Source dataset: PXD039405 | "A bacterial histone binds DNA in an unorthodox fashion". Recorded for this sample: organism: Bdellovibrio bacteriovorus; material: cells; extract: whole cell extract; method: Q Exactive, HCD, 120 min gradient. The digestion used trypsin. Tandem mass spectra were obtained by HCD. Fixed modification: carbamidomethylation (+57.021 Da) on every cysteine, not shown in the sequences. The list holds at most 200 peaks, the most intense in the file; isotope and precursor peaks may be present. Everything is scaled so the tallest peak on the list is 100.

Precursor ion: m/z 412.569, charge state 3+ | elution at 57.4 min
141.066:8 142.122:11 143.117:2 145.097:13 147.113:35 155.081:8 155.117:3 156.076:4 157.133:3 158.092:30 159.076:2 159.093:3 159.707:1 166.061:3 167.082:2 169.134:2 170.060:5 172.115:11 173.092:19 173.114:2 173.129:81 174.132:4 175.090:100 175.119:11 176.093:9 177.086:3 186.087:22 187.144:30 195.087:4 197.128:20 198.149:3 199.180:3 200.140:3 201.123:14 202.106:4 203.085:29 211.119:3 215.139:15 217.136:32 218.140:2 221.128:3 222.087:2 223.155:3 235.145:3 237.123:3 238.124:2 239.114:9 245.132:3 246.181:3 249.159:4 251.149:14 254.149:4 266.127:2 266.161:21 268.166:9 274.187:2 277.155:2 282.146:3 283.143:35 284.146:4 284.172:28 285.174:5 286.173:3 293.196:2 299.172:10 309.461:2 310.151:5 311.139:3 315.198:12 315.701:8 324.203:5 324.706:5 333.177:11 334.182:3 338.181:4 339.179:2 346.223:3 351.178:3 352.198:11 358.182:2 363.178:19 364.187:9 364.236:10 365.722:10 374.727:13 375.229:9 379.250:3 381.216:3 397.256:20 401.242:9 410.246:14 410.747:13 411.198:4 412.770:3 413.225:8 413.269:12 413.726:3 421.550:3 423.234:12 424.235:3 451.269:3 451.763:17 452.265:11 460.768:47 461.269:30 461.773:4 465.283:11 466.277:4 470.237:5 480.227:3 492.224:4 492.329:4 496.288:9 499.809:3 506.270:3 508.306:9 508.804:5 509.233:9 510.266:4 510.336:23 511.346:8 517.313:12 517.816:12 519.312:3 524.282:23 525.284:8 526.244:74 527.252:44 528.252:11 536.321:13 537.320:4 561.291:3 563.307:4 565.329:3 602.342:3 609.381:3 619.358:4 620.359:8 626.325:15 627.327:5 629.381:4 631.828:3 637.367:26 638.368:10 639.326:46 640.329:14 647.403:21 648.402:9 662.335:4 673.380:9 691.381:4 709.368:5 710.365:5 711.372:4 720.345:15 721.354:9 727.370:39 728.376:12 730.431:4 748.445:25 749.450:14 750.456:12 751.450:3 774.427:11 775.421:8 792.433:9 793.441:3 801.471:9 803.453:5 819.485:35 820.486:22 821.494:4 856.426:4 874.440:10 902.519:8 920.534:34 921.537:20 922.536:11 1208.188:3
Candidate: AMITATHLLHK
Reliability: confident, 99%
Modifications: none
Chemical formula: C55H94N16O14S
Matched intensity: 40%
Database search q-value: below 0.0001
Observed mass: 1234.685 Da
Stretches of unproven order: A1-M2
Peak labels: 175.090 is a2, 460.768 is y8++, 147.113 is y1, 819.485 is y7, 920.534 is y8, 461.269 is y8++ 13C, 203.085 is b2, 284.172 is y2, 748.445 is y6, 510.336 is y4, 820.486 is y7 13C, 266.161 is y2-H2O, 647.403 is y5, 921.537 is y8 13C, 397.256 is y3, 451.763 is y8-H2O++, 410.246 is y7++, 749.450 is y6 13C, 374.727 is y6++, 410.747 is y7++ 13C, 750.456 is y6 13C2, 423.234 is internal ATHL, 517.816 is y9++ 13C, 517.313 is y9++, 352.198 is internal THL, 922.536 is y8 13C2, 465.283 is internal THLL, 452.265 is y8-H2O++ 13C, 364.236 is internal HLL, 365.722 is y6-H2O++, 648.402 is y5 13C, 801.471 is y7-H2O, 176.093 is a2 13C, 375.229 is y6++ 13C, 401.242 is y7-H2O++, 508.306 is y9-H2O++, 902.519 is y8-H2O, 285.174 is y2 13C, 508.804 is y9-H2O++ 13C, 324.203 is y5++, 310.151 is internal ATH, 461.773 is y8++ 13C2, 730.431 is y6-H2O, 411.198 is internal TATH, 821.494 is y7 13C2, 492.329 is y4-H2O, 424.235 is internal ATHL 13C